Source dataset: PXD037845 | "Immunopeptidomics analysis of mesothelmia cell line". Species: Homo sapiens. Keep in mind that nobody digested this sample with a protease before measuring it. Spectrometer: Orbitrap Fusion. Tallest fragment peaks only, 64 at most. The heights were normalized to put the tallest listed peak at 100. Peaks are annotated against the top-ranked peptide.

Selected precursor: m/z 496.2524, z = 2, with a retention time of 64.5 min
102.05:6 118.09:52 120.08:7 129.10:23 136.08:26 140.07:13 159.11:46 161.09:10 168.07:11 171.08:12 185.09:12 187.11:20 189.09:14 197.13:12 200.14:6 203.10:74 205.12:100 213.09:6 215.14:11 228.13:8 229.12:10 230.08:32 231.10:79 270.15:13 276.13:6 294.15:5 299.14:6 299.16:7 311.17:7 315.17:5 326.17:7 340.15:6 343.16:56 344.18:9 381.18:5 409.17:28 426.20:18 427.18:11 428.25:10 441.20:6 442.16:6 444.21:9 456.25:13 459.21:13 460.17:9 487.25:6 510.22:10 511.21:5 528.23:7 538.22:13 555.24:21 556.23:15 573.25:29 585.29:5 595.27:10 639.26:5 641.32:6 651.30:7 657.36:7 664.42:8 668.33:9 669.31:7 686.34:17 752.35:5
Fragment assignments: 118.09 (y1), 205.12 (y2), 231.10 (b2), 344.18 (b3), 459.21 (b4), 573.25 (b5), 686.34 (b6), 187.11 (y2-H2O), 213.09 (b2-H2O), 326.17 (b3-H2O), 441.20 (b4-H2O), 555.24 (b5-H2O), 556.23 (b5-NH3), 668.33 (b6-H2O), 669.31 (b6-NH3), 203.10 (a2), 487.25 (prec-H2O^2), 161.09 (internal TS-CO), 171.08 (internal TS-H2O), 189.09 (internal TS), 197.13 (internal LT-H2O), 200.14 (internal NL-CO), 215.14 (internal LT), 228.13 (internal NL), 229.12 (internal ID), 230.08 (internal DN), 343.16 (internal IDN), 444.21 (internal DNLT), 456.25 (internal IDNL), 102.05 (imm(E))
Candidates:
  TEIDNLTSV (almost certain, 99%)
Modified residues: none | Molecular formula: C41H70N10O18 | Calculated mass: 990.4870 Da | Precursor mass error: +3.3 ppm | Backbone bonds with an ion: 7 of 8 | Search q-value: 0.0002 | Neutral mass: 990.490 Da | Stretches of unproven order: T1-E2